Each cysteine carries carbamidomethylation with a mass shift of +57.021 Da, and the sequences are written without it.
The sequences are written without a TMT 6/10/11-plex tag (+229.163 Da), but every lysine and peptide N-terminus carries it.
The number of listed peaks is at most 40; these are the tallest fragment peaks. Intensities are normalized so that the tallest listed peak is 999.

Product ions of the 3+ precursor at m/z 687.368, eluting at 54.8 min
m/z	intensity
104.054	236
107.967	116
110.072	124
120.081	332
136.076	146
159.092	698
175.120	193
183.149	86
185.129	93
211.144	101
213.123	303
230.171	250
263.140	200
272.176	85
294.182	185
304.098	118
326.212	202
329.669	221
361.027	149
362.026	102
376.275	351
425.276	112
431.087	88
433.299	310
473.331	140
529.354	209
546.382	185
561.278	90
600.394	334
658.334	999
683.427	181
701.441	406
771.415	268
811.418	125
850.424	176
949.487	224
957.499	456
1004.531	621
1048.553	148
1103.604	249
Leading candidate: SVIATMGDVWLPWAER
How sure: 99%
Also possible: none
Modifications: only the fixed ones; Formula: C92[13C]4H147N22[15N]O25S; Theoretical neutral mass: 2059.0764 Da; Share of listed intensity explained: 60%; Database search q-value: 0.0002; Order not shown by the fragments: S1-I3, M6-D8, W13-E15
Peak labels:
m/z 175.120: y1
m/z 561.278: y4
m/z 658.334: y5
m/z 329.669: y5^2
m/z 771.415: y6
m/z 957.499: y7
m/z 529.354: b3
m/z 600.394: b4
m/z 701.441: b5
m/z 1004.531: b8
m/z 1103.604: b9
m/z 683.427: b5-18
m/z 183.149: int(LP-28)
m/z 185.129: int(IA)
m/z 211.144: int(LP)
m/z 304.098: int(MGD)
m/z 104.054: immonium M
m/z 159.092: immonium W
m/z 230.171: intact tag

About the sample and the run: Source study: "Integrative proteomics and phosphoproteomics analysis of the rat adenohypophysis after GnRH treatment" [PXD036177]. This one is from Rattus norvegicus. Sample details: material: adenohypophysis; multiplexed conditions: negative control and GnRH (gonadorelin) treated. The proteins were cleaved with trypsin. MS2 spectra: HCD, acquired on Q Exactive HF.